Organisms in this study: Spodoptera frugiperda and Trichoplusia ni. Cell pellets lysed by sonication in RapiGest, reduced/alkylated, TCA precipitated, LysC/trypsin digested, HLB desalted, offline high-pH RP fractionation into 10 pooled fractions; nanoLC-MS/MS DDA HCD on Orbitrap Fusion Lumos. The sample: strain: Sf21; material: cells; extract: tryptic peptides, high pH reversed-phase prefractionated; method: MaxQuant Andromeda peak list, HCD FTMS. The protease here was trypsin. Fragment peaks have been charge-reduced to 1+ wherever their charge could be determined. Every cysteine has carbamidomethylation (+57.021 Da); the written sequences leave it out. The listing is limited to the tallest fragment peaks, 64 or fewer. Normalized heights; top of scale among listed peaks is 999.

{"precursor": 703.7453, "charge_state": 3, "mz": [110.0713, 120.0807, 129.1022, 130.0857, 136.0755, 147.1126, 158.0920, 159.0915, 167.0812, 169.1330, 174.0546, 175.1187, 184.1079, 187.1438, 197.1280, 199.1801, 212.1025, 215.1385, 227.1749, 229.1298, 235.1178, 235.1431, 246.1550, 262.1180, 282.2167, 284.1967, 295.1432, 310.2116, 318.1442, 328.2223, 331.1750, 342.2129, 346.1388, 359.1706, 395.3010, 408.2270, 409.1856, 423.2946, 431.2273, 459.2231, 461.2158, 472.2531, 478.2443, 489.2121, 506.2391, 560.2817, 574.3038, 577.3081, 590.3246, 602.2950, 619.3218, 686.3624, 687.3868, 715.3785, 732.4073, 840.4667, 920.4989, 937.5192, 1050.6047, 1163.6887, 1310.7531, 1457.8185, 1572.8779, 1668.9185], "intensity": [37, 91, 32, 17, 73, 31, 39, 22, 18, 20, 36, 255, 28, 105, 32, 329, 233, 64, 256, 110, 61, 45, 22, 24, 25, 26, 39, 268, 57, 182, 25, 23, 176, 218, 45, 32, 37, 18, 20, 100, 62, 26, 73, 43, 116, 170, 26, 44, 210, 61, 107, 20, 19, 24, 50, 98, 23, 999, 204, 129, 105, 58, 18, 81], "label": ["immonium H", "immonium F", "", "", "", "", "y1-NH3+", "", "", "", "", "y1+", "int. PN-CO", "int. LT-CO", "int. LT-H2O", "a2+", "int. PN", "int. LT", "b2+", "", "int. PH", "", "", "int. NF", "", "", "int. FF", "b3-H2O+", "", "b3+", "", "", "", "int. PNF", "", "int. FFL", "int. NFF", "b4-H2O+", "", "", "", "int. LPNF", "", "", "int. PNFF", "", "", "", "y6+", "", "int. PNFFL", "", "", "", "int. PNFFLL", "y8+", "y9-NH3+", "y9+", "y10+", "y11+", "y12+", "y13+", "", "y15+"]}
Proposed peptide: LLTLPNFFLLPHIGSATVR
Assignment confidence: very strong
PTMs: none | Molecular formula: C101H161N25O24 | Theoretical neutral mass: 2108.2146 Da | Precursor error: -0.3 ppm | Share of listed intensity explained: 75% | Order not shown by the fragments: P5-N6, H12-I13, G14-V18